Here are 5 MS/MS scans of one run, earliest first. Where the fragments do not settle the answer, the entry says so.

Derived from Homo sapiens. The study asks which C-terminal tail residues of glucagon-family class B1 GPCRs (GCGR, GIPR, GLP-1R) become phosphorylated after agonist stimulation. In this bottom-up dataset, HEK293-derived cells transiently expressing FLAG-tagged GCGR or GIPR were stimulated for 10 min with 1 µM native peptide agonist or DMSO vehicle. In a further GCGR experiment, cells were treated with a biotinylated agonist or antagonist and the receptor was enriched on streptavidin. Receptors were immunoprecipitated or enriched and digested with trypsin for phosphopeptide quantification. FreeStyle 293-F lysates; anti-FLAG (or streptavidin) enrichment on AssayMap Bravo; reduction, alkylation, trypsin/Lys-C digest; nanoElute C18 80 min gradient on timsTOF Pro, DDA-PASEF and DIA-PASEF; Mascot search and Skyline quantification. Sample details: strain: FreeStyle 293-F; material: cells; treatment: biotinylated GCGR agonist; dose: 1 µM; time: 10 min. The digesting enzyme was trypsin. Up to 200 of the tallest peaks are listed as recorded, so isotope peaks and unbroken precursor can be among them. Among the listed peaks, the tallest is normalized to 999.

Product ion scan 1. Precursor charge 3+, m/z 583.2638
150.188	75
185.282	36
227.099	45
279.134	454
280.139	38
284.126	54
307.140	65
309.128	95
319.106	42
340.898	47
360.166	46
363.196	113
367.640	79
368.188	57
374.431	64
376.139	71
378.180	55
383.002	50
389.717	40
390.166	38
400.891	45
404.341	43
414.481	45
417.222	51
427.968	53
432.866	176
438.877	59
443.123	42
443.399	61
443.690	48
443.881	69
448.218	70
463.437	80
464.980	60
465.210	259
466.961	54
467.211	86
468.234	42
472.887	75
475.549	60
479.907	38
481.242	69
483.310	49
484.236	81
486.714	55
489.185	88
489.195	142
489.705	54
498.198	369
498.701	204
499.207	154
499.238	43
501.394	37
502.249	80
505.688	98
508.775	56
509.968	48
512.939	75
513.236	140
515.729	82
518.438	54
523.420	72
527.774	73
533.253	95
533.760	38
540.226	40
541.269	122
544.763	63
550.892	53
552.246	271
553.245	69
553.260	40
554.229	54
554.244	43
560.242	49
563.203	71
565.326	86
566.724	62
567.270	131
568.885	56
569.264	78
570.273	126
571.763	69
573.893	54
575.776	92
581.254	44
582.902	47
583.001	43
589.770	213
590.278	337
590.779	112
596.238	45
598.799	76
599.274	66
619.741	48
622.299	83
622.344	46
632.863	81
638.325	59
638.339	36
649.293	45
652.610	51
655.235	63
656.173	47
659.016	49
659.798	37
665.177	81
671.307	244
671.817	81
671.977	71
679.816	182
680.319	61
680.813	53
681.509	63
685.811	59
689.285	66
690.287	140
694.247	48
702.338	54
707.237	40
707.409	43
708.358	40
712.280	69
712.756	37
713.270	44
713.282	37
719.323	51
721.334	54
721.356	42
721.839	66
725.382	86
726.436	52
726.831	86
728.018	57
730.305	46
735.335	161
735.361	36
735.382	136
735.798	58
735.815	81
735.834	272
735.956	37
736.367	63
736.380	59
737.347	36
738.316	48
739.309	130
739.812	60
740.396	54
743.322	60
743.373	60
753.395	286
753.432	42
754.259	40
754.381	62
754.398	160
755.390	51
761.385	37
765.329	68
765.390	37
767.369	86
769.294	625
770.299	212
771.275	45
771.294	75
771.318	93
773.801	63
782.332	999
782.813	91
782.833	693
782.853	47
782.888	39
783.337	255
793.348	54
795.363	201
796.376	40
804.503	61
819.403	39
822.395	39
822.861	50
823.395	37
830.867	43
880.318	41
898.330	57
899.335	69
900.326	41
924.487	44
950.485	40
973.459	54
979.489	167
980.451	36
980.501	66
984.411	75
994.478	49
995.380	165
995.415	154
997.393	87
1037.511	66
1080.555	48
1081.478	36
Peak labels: 782.33 -> y14²⁺, 782.83 -> y14²⁺ M+1, 769.29 -> y7, 498.20 -> y9²⁺, 753.40 -> b7, 552.25 -> y5, 465.21 -> y4, 783.34 -> y14²⁺ M+2, 589.77 -> b11-H2O²⁺, 770.30 -> y7 M+1, 498.70 -> y9²⁺ M+1, 979.49 -> b9, 995.38 -> y9, 499.21 -> y9²⁺ M+2, 489.20 -> y9-H2O²⁺, 735.38 -> b7-H2O, 376.14 -> y7-H2O²⁺, 481.24 -> b9-H2O²⁺, 553.25 -> y5 M+1, 712.28 -> y6, 689.29 -> y12²⁺, 721.84 -> b14²⁺ M+1, 980.50 -> b9 M+1, 307.14 -> y2, 685.81 -> b13²⁺, 898.33 -> y8, 368.19 -> b7-H2O²⁺, 378.18 -> y3, 284.13 -> int(PEG), 721.33 -> b14²⁺, 730.31 -> y13-NH3²⁺, 554.24 -> y5 M+2, 319.11 -> int(SAC[+57.0215]), 880.32 -> y8-H2O, 713.28 -> y6 M+1
Candidates: {"AISVH[+57.0215]STPEGC[+57.0215]SSAC[+57.0215]K": 0.70, "other": 0.30}
Neutral mass: 1746.770 Da

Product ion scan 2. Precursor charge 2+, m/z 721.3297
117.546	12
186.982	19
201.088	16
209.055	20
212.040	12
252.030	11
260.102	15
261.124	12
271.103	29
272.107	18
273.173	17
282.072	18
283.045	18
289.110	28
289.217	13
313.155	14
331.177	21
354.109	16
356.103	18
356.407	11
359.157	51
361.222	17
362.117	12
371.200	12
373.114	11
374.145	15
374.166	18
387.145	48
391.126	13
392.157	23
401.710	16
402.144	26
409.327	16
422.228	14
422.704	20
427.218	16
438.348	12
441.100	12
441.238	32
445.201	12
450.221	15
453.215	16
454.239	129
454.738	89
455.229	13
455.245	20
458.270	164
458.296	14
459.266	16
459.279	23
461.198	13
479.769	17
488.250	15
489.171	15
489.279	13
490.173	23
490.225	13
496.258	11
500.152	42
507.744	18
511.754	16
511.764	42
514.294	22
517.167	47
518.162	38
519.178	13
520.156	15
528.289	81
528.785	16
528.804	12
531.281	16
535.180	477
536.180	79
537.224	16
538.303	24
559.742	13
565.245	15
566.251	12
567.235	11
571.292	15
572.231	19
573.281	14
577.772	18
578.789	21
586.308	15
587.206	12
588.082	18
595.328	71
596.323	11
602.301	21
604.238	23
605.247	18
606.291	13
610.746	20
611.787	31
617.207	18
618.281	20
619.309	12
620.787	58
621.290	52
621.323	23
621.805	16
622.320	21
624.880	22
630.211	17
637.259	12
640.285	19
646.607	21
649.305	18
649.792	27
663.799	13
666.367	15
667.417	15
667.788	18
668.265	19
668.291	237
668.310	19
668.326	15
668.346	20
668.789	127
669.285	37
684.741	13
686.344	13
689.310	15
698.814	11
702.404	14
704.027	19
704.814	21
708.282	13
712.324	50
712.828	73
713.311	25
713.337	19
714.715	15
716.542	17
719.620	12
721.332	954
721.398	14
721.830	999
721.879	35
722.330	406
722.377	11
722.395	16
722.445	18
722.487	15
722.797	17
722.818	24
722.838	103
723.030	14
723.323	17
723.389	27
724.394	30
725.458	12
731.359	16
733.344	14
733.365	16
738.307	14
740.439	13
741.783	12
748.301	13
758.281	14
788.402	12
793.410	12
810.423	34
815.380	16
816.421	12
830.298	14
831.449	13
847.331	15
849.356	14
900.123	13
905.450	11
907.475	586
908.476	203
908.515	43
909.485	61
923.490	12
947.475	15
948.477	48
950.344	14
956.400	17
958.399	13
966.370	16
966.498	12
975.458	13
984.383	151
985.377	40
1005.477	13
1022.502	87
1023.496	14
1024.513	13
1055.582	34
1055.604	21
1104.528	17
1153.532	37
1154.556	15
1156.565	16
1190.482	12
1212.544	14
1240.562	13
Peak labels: 721.83 -> precursor²⁺ M+1, 721.33 -> precursor²⁺, 907.48 -> y9, 535.18 -> b5, 722.33 -> precursor²⁺ M+2, 908.48 -> y9 M+1, 458.27 -> y4, 984.38 -> b10, 454.24 -> y9²⁺, 454.74 -> y9²⁺ M+1, 1022.50 -> y10, 536.18 -> b5 M+1, 712.83 -> precursor-H2O²⁺ M+1, 595.33 -> y5, 909.49 -> y9 M+2, 620.79 -> y12²⁺, 621.29 -> y12²⁺ M+1, 712.32 -> precursor-H2O²⁺, 517.17 -> b5-H2O, 1153.53 -> y11, 810.42 -> y8, 441.24 -> y4-NH3, 611.79 -> y12-H2O²⁺, 271.10 -> b3-H2O, 289.11 -> b3, 723.39 -> y7, 402.14 -> b4-H2O, 640.29 -> y13-H2O²⁺, 649.31 -> y13²⁺, 361.22 -> y3, 511.75 -> y10²⁺, 966.37 -> b10-H2O, 666.37 -> y6, 847.33 -> b9, 758.28 -> b8-H2O, 391.13 -> int(GSMD), 1240.56 -> y12, 1005.48 -> y10-NH3, 261.12 -> a3
Candidates: {"[+57.0215]-SGSMDPSGAHPSVR": 0.80, "other": 0.20}
Neutral mass: 1440.645 Da

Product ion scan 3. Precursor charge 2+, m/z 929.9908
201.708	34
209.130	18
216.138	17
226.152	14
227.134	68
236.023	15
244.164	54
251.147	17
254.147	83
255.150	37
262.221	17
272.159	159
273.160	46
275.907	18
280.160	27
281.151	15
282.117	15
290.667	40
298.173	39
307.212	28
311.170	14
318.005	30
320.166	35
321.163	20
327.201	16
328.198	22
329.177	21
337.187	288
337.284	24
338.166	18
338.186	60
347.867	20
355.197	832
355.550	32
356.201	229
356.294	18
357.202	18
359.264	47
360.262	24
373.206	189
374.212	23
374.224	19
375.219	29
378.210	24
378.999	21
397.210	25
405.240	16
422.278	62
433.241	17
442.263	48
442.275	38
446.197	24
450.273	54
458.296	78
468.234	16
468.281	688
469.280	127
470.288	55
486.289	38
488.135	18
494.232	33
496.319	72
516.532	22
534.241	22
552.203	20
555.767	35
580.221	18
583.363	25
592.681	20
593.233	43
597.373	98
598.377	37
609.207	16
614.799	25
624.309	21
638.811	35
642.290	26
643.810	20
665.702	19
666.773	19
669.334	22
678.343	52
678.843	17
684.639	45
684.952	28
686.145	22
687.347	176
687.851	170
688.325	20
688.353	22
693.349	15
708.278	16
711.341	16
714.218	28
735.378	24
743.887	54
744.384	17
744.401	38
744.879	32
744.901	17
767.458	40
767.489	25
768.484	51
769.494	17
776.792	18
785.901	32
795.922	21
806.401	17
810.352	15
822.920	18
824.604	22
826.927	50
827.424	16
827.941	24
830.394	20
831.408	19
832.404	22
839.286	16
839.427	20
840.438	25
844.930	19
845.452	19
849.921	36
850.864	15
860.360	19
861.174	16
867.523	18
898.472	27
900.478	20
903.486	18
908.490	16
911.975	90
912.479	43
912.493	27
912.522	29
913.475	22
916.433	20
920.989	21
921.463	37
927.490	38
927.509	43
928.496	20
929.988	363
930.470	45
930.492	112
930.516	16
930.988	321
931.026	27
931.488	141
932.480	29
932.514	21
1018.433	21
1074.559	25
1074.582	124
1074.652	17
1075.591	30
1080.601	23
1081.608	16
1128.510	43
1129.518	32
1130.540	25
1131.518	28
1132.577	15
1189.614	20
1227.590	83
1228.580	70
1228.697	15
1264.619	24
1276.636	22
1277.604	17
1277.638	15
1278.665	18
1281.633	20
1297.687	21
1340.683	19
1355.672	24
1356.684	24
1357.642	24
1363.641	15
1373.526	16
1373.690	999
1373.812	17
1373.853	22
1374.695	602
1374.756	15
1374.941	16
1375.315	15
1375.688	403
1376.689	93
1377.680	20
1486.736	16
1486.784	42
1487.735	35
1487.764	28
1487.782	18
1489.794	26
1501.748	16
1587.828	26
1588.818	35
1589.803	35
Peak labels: 1373.69 -> y12, 355.20 -> b3-H2O, 468.28 -> b4-H2O, 1374.70 -> y12 M+1, 929.99 -> precursor²⁺, 356.20 -> b3-H2O M+1, 373.21 -> b3, 687.35 -> y12²⁺, 687.85 -> y12²⁺ M+1, 272.16 -> b2, 469.28 -> b4-H2O M+1, 1074.58 -> y9, 930.49 -> precursor²⁺ M+1, 597.37 -> y5, 254.15 -> b2-H2O, 458.30 -> a4, 496.32 -> y4, 470.29 -> b4-H2O M+2, 244.16 -> a2, 743.89 -> y13²⁺, 678.34 -> y12-H2O²⁺, 359.26 -> y3, 273.16 -> b2 M+1, 927.51 -> y8, 1486.78 -> y13, 486.29 -> b4, 921.46 -> precursor-NH3²⁺, 598.38 -> y5 M+1, 638.81 -> y11²⁺, 1588.82 -> y14 M+1, 785.90 -> y14-NH3²⁺, 1075.59 -> y9 M+1, 932.48 -> b8, 1131.52 -> b10-H2O, 1587.83 -> y14, 767.49 -> y7, 1355.67 -> y12-H2O, 1356.68 -> y12-NH3, 735.38 -> y13-NH3²⁺, 374.21 -> b3 M+1, 688.35 -> y12²⁺ M+2, 1276.64 -> y11, 920.99 -> precursor-H2O²⁺, 1189.61 -> y10, 844.93 -> y15²⁺, 357.20 -> b3-H2O M+2, 1487.78 -> y13 M+1, 744.38 -> y13²⁺ M+1, 678.84 -> y12-H2O²⁺ M+1, 1277.64 -> y11 M+1, 1363.64 -> b12
Candidates: {"[+57.0215]-LTTLPSDFC[+57.0215]GLTHLVK": 0.75, "other": 0.25}
Neutral mass: 1857.967 Da

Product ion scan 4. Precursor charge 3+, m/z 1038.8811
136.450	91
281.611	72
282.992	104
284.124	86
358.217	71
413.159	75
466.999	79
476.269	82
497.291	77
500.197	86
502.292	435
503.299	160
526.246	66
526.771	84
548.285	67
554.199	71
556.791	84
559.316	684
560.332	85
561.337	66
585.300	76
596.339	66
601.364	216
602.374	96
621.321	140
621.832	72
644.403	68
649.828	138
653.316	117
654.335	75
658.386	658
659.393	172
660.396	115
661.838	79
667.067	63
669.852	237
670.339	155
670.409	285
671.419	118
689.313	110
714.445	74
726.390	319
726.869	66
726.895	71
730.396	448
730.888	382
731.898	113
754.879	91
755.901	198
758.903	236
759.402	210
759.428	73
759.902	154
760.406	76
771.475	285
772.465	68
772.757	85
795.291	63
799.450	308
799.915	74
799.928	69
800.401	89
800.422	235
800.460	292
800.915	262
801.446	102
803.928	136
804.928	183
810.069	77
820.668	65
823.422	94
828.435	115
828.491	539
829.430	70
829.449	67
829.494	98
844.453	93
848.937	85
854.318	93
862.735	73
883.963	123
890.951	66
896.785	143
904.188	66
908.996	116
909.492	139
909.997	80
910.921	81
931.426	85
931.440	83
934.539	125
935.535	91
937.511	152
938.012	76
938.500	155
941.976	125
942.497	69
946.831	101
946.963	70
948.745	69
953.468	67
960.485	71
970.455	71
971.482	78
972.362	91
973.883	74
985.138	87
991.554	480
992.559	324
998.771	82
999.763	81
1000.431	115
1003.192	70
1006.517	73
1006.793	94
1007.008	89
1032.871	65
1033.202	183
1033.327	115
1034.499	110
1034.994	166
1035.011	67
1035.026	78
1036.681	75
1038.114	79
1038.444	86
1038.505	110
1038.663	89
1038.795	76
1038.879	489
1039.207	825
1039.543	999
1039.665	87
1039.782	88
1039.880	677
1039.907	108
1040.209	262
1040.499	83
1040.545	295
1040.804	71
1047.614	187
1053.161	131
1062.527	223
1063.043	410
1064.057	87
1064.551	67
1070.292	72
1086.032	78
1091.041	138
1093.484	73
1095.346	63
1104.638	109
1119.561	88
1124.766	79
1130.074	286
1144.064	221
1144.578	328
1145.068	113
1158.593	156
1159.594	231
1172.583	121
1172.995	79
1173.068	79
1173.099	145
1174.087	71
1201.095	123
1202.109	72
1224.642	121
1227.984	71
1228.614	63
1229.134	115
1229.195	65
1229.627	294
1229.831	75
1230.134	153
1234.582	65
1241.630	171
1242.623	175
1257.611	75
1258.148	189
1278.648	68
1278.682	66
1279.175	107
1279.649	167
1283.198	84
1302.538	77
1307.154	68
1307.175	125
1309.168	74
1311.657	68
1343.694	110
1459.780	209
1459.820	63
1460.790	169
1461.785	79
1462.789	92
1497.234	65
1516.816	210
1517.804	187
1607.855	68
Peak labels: nothing assigned
Candidates: unassigned
Neutral mass: 3113.621 Da

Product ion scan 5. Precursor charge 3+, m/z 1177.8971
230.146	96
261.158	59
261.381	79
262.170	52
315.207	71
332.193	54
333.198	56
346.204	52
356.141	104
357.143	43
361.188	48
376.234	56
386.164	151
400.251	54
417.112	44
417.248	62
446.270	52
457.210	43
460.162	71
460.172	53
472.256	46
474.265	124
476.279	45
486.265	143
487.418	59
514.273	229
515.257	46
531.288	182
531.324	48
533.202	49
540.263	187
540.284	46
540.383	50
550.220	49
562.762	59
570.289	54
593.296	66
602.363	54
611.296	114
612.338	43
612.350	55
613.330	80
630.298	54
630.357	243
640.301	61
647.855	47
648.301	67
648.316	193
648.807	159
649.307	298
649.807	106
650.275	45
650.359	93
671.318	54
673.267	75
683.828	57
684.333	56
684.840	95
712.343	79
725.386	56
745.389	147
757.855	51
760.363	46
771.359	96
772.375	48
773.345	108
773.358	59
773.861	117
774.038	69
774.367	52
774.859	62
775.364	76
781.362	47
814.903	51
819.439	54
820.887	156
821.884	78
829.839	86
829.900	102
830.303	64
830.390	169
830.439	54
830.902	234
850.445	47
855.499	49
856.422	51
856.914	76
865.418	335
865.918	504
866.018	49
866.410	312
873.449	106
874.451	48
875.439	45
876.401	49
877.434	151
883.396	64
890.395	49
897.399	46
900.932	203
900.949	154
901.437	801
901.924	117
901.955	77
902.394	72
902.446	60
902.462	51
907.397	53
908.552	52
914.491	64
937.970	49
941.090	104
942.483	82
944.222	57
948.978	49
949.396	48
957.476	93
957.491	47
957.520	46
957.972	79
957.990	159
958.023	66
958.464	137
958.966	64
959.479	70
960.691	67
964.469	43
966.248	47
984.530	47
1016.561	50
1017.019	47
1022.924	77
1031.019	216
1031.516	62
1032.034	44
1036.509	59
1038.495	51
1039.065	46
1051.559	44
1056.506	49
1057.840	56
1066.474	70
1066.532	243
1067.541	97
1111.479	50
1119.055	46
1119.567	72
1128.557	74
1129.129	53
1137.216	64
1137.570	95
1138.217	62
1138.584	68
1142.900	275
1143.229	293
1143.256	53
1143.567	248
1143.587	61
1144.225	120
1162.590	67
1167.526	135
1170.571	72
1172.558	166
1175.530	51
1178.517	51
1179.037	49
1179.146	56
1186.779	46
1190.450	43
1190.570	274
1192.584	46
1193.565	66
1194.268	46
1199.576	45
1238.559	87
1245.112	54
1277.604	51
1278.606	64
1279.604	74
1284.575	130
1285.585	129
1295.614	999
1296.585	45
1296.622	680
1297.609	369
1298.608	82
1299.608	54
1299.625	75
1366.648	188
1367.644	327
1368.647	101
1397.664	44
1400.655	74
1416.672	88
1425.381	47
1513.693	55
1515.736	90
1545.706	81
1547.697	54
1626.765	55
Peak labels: 1190.57 -> b12, 630.36 -> b6, 514.27 -> b5-NH3, 531.29 -> b5, 1172.56 -> b12-H2O, 745.39 -> b7, 901.92 -> y16²⁺, 873.45 -> b9, 1416.67 -> b14, 1545.71 -> b15, 613.33 -> b6-NH3, 1400.66 -> y12, 1066.47 -> y9-NH3, 883.40 -> y7, 417.25 -> b4, 261.16 -> b2, 612.35 -> b6-H2O, 602.36 -> a6, 856.42 -> b9-NH3, 874.45 -> b9 M+1
Candidates: {"IFVGNVDGADTTPEELAALFAPYGTVM[+57.0215]SC[+57.0215]AVMK": 0.25, "IFVGNVDGADTTPEELAALFAPYGTVMSC[+57.0215]AVM[+57.0215]K": 0.15, "other": 0.60}
These differ only in where the modification sits.
Neutral mass: 3530.669 Da